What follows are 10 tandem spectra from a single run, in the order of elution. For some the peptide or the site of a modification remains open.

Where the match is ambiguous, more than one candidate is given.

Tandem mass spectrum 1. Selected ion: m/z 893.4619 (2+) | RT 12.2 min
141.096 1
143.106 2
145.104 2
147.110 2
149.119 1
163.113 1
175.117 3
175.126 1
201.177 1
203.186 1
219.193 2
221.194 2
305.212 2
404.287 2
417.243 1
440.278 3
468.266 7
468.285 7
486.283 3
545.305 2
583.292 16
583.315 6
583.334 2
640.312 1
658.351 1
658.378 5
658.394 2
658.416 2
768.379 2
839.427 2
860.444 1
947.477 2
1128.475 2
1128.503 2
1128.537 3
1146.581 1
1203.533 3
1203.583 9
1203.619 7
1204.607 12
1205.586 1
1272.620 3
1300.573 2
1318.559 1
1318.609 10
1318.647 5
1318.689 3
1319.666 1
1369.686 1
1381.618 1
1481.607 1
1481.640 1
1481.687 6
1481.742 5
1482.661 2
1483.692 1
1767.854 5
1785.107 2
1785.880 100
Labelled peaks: 175.117 -> y_1 | 417.243 -> y_3 | 545.305 -> y_4 | 658.394 -> y_5 | 860.444 -> y_7 | 947.477 -> y_8 | 1146.581 -> y_10 | 1203.583 -> y_11 | 1318.609 -> y_12 | 468.285 -> b_1 | 583.292 -> b_2 | 640.312 -> b_3 | 768.379 -> b_4 | 839.427 -> b_5 | 1128.503 -> b_8 | 1128.537 -> y_10-H2O | 440.278 -> a_1 | 1785.880 -> precursor | 305.212 -> cleaved tag
Suggested sequence: [+304.2054]-YN[+0.9840]GQASSDIQLER [very likely]
Measured neutral mass: 1784.909 Da

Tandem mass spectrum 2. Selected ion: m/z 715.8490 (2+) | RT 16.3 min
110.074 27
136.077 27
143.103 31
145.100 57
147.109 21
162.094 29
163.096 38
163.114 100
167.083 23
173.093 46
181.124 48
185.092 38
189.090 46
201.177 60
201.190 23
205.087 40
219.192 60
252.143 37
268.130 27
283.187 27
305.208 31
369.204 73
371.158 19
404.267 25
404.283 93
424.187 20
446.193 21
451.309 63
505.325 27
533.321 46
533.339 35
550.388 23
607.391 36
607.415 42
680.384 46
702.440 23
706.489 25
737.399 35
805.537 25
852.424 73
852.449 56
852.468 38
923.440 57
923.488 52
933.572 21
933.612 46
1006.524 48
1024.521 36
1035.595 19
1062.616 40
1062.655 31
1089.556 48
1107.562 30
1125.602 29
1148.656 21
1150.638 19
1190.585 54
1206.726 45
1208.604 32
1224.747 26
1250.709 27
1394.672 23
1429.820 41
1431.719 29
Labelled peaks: 404.283 -> b_1 | 533.321 -> b_2 | 680.384 -> b_3 | 737.399 -> b_4 | 852.449 -> b_5 | 923.488 -> b_6 | 1024.521 -> b_7 | 1006.524 -> b_7-H2O | 1107.562 -> b_8-H2O | 1208.604 -> b_9-H2O | 505.325 -> a_2
Suggested sequence: [+304.2054]-VEFGDATTTAD [near certain]
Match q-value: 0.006; Measured neutral mass: 1429.683 Da

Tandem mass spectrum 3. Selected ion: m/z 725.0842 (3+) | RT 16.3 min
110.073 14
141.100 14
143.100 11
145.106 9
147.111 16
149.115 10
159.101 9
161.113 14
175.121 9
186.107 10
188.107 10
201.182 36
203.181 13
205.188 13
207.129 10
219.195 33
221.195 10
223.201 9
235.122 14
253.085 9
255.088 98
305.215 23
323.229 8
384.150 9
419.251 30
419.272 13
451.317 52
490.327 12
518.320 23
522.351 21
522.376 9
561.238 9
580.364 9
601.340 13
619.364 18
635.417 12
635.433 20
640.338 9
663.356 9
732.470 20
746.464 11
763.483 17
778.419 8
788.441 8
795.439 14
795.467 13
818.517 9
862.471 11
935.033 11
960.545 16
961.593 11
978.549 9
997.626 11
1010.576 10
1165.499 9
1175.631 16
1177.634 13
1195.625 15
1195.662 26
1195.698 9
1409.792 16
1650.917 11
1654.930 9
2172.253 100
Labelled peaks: 451.317 -> y_1 | 522.351 -> y_2 | 635.433 -> y_3 | 763.483 -> y_4 | 997.626 -> y_6 | 1654.930 -> y_12 | 419.251 -> b_1 | 518.320 -> b_2 | 619.364 -> b_3 | 960.545 -> b_6 | 1175.631 -> b_8 | 1409.792 -> b_10 | 1650.917 -> b_12 | 746.464 -> y_4-NH3 | 1195.662 -> y_8-NH3 | 490.327 -> a_2 | 2172.253 -> precursor | 110.073 -> imm(H)
Suggested sequence: [+304.2054]-NVTILDQSPHQLAK[+304.2054] picked at isotope +1 [very likely]
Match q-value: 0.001; Measured neutral mass: 2172.231 Da (M+1 peak)

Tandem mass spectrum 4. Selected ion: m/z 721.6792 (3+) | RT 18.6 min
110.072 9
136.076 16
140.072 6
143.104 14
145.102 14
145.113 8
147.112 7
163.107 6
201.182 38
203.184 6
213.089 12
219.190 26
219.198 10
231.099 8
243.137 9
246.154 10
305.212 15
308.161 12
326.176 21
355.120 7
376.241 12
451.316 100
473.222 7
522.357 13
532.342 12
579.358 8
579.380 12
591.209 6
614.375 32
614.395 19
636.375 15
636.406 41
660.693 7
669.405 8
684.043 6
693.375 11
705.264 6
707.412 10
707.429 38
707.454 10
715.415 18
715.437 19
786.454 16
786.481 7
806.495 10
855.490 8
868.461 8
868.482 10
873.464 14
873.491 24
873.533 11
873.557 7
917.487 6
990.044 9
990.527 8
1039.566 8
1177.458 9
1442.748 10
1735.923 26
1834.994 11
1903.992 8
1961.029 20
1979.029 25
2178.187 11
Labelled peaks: 451.316 -> y_1 | 614.375 -> y_2 | 715.437 -> y_3 | 786.454 -> y_4 | 873.491 -> y_5 | 231.099 -> b_2 | 473.222 -> b_4 | 1177.458 -> b_10 | 855.490 -> y_5-H2O | 213.089 -> b_2-H2O | 326.176 -> b_3-H2O | 136.076 -> imm(Y) | 305.212 -> cleaved tag
Suggested sequence: ETIESMDEQNLSATYK[+304.2054] [near certain]
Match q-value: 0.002; Measured neutral mass: 2162.016 Da

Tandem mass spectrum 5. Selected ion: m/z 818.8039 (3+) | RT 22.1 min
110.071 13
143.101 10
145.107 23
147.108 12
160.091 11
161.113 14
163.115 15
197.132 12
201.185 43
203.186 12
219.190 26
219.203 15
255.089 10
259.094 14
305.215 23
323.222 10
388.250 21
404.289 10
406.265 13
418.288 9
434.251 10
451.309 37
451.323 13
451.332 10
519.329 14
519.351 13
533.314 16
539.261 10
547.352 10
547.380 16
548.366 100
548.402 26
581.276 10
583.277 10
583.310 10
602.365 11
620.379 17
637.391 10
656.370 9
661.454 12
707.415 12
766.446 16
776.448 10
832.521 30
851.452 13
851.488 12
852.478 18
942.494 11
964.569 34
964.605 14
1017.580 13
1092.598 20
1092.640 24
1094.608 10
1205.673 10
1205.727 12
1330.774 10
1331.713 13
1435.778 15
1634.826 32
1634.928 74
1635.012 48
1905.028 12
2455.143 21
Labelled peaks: 451.323 -> y_1 | 548.366 -> y_2 | 661.454 -> y_3 | 388.250 -> y_4^2 | 832.521 -> y_5 | 1017.580 -> y_7 | 406.265 -> b_1 | 519.351 -> b_2 | 707.415 -> b_4 | 851.488 -> b_6 | 964.569 -> b_7 | 1092.640 -> b_8 | 1205.727 -> b_9 | 1435.778 -> b_11 | 1905.028 -> b_16 | 776.448 -> b_5-H2O | 305.215 -> cleaved tag
Suggested sequence: [+304.2054]-TITSSGIQLTEGQGNLPK[+304.2054] picked at isotope +2 [very likely] or [+304.2054]-TITSSGIQLTEGQ[+0.9840]GNLPK[+304.2054] picked at isotope +1 [long shot]
The 1 Da shift has two readings: isotope or deamidation.
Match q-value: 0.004; Measured neutral mass: 2453.390 Da (M+2 peak)

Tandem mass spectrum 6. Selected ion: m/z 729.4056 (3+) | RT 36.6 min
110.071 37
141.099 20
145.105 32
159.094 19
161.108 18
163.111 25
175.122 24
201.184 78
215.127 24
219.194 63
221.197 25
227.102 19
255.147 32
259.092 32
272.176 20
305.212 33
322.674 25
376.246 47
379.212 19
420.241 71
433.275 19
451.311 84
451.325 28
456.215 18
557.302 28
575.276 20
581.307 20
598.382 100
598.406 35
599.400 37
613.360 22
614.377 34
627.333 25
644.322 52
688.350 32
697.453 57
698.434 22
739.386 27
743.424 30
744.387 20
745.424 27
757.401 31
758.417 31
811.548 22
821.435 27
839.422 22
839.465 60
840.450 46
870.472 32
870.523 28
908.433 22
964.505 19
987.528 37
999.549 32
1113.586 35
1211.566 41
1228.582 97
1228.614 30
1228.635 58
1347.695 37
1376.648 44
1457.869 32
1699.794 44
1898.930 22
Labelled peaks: 451.325 -> y_1 | 598.382 -> y_2 | 697.453 -> y_3 | 420.241 -> b_1 | 557.302 -> b_2 | 644.322 -> b_3 | 322.674 -> b_3^2 | 757.401 -> b_4 | 379.212 -> b_4^2 | 999.549 -> b_6 | 1113.586 -> b_7 | 1228.614 -> b_8 | 688.350 -> b_9^2 | 1211.566 -> b_8-NH3 | 110.071 -> imm(H) | 305.212 -> cleaved tag
Suggested sequence: [+304.2054]-DHSLIENDFLVFK[+304.2054] picked at isotope +1 [near certain]
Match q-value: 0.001; Measured neutral mass: 2185.195 Da (M+1 peak)

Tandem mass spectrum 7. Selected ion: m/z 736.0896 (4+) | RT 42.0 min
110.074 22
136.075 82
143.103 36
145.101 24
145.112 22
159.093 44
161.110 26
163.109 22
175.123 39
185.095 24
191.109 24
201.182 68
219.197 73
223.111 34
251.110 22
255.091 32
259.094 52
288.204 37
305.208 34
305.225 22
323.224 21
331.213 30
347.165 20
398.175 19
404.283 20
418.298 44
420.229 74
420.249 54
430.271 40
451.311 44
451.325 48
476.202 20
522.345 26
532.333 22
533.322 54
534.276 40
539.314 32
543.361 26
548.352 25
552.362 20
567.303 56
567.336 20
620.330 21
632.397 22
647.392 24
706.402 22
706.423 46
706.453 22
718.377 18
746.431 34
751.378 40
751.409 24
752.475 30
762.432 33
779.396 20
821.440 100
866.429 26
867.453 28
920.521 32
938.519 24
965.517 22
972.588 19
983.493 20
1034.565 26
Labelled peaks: 331.213 -> y_3 | 430.271 -> y_4 | 543.361 -> y_5 | 706.423 -> y_6 | 821.440 -> y_7 | 920.521 -> y_8 | 1034.565 -> y_9 | 567.303 -> b_2 | 751.378 -> b_4 | 539.314 -> a_2 | 136.075 -> imm(Y) | 159.093 -> imm(W)
Suggested sequence: [+304.2054]-DFPSWNDSDNSSYSNVDYLVGVR picked at isotope +1 [long shot] or [+304.2054]-DFPSWNDSDN[+0.9840]SSYSNVDYLVGVR [long shot] or [+304.2054]-DFPSWN[+0.9840]DSDNSSYSNVDYLVGVR [long shot]
The 1 Da shift has two readings: isotope or deamidation.
Measured neutral mass: 2940.329 Da (M+1 peak)

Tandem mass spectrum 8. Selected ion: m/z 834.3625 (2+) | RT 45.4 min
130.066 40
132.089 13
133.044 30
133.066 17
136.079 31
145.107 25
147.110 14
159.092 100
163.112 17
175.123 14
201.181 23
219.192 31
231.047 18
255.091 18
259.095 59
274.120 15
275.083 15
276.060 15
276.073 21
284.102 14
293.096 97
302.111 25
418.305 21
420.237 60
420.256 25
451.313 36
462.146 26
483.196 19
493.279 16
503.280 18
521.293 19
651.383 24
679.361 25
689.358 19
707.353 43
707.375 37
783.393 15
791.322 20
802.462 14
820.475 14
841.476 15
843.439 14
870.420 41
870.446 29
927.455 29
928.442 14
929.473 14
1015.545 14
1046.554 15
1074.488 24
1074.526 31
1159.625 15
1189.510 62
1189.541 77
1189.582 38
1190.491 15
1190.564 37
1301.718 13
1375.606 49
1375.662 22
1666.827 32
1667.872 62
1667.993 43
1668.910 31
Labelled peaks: 293.096 -> y_2 | 420.237 -> b_1 | 521.293 -> b_2 | 707.375 -> b_3 | 870.420 -> b_4 | 927.455 -> b_5 | 1074.526 -> b_6 | 1189.541 -> b_7 | 1375.606 -> b_8 | 275.083 -> y_2-H2O | 276.060 -> y_2-NH3 | 462.146 -> y_3-NH3 | 503.280 -> b_2-H2O | 689.358 -> b_3-H2O | 679.361 -> a_3 | 133.044 -> imm(C(cam)) | 159.092 -> imm(W)
Suggested sequence: [+304.2054]-DTWYGFDWC[+57.0215]N [near certain]
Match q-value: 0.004; Measured neutral mass: 1666.710 Da

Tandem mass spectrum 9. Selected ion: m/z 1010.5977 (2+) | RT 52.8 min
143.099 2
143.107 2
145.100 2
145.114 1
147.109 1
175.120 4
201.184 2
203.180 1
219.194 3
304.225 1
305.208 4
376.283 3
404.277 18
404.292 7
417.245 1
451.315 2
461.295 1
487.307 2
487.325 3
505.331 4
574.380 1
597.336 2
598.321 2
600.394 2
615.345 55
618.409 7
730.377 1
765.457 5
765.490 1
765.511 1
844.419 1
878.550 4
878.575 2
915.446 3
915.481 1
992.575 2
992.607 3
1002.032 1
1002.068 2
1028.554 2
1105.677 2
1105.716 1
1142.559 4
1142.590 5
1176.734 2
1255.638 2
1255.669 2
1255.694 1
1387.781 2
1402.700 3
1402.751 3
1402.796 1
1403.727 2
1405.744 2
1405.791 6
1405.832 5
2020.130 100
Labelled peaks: 175.120 -> y_1 | 915.481 -> y_8 | 1028.554 -> y_9 | 1255.694 -> y_11 | 505.331 -> b_2 | 765.490 -> b_4 | 992.607 -> b_6 | 1105.677 -> b_7 | 487.325 -> b_2-H2O | 1002.068 -> precursor-NH3^2
Suggested sequence: [+304.2054]-ISFLNLINALIAEER [toss-up] or [+304.2054]-ISLFNLINALIAEER [long shot]
Two adjacent residues could be the other way round.
Measured neutral mass: 2019.181 Da

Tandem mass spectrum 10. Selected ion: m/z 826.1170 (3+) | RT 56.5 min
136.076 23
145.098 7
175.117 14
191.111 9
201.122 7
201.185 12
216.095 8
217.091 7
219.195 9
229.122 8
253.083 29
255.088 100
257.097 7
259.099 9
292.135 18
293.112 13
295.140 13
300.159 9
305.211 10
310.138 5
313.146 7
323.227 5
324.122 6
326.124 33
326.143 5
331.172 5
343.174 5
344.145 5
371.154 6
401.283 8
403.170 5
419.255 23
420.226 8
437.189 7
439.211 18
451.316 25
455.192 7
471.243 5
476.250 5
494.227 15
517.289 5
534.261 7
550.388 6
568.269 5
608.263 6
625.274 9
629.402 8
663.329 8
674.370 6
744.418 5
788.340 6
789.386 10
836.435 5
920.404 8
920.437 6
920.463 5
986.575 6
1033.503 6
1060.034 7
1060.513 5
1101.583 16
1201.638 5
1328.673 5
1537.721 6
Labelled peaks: 175.117 -> y_1 | 401.283 -> y_3 | 629.402 -> y_5 | 744.418 -> y_6 | 1101.583 -> y_9 | 419.255 -> b_1 | 674.370 -> b_4 | 789.386 -> b_5 | 920.437 -> b_6 | 305.211 -> cleaved tag
Suggested sequence: [+304.2054]-NPSADMLLQVDELDLDLIR picked at isotope +2 [very likely]
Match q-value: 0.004; Measured neutral mass: 2475.329 Da (M+2 peak)

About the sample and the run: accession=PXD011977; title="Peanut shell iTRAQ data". The sample was obtained from Arachis hypogaea. The sample was digested using trypsin. MS used: TripleTOF 5600.